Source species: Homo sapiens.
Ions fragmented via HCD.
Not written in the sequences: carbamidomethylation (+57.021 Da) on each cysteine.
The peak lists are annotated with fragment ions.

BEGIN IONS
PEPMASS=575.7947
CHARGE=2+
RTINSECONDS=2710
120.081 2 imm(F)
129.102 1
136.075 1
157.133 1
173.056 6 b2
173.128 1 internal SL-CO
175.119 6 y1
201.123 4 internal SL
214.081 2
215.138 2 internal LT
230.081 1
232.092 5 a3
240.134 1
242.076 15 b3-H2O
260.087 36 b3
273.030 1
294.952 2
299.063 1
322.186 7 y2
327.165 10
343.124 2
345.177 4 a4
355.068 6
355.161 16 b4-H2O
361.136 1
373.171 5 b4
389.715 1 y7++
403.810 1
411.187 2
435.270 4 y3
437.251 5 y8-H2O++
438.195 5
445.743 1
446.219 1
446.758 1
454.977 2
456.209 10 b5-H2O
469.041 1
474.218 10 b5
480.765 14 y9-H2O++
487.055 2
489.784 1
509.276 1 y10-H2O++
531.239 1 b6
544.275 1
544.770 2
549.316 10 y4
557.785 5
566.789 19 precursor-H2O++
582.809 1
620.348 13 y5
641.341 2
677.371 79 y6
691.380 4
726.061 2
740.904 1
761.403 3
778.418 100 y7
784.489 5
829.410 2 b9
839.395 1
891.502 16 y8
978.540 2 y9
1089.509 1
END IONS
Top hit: DGSLTGANIFR (prob. 0.50); or DGSLTGANLFR (prob. 0.50)
Leucine and isoleucine cannot be told apart here.